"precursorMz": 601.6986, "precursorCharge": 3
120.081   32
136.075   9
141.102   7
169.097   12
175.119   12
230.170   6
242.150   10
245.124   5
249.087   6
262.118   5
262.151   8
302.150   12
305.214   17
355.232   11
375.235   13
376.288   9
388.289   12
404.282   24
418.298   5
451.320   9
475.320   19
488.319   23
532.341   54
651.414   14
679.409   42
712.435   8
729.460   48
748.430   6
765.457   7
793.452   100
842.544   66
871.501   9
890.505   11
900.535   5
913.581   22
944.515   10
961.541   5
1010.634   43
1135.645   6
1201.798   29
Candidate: [TMTpro]-VAGFNPALQLILSR
P(correct): 0.99
PTMs: a TMTpro tag on the N-terminus
Molecular formula: C77[13C]7H140N20[15N]2O21
Error: +0.0 ppm
Bond coverage: 12 of 13
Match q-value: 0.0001
Organism: Mus musculus
Neutral mass: 1802.074 Da
Assigned peaks: 120.081 [imm F], 141.102 [internal PA-CO], 169.097 [internal PA], 175.119 [y1+], 242.150 [internal LQ], 245.124 [y2-NH3+], 262.118 [internal FN], 262.151 [y2+], 305.214 [tag ion], 355.232 [internal LQL], 375.235 [y3+], 376.288 [a1+], 404.282 [b1+], 475.320 [b2+], 488.319 [y4+], 532.341 [b3+], 651.414 [a4+], 679.409 [b4+], 712.435 [y6-NH3+], 729.460 [y6+], 765.457 [a5+], 793.452 [b5+], 842.544 [y7+], 890.505 [b6+], 913.581 [y8+], 944.515 [b7-NH3+], 961.541 [b7+], 1010.634 [y9+]

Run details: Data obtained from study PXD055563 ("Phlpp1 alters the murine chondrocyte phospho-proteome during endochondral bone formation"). Species sampled: Mus musculus. Recorded for this sample: material: chondrocytes; extract: total protein (unenriched); fraction: 12. Digestion was done with trypsin. Run on Orbitrap Fusion Lumos.